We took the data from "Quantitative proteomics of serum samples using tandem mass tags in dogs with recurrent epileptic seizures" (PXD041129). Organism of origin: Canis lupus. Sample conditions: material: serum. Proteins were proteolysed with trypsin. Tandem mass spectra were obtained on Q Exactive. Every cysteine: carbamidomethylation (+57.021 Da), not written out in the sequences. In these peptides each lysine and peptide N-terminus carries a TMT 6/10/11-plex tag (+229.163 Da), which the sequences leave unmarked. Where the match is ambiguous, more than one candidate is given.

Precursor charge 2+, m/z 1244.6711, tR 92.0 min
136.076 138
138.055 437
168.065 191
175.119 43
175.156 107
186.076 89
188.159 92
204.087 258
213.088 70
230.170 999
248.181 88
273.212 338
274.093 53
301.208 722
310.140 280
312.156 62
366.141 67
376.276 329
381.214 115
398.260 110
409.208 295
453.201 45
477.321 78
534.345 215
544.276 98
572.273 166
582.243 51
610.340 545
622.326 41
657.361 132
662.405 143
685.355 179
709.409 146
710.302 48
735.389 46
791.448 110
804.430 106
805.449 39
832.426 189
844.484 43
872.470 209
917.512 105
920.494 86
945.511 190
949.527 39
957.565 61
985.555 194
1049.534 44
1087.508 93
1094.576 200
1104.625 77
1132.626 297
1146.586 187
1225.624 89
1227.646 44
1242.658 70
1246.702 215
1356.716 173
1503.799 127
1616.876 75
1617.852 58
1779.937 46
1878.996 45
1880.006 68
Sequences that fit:
  APPDVYLFLPPEEEQGTK (99%)
Cleavages seen: 16 of 17; Observed mass: 2487.328 Da; Stretches of unproven order: P3-D4
What each peak is:
136.076 → imm Y
213.088 → internal PD
230.170 → tag ion
273.212 → a1
301.208 → b1
310.140 → internal PPD
312.156 → internal PDV
376.276 → y1
398.260 → b2
409.208 → internal PPDV
453.201 → internal PPEE
477.321 → y2
534.345 → y3
572.273 → internal PPDVY
582.243 → internal PPEEE
610.340 → b4
622.326 → y9++
662.405 → y4
685.355 → internal PPDVYL
709.409 → b5
710.302 → internal PPEEEQ
791.448 → y5
872.470 → b6
920.494 → y6
957.565 → a7
985.555 → b7
1049.534 → y7
1094.576 → y17++
1104.625 → a8
1132.626 → b8
1146.586 → y8
1225.624 → y9-H2O
1356.716 → y10
1503.799 → y11
1616.876 → y12
1779.937 → y13
1878.996 → y14
1880.006 → y14 13C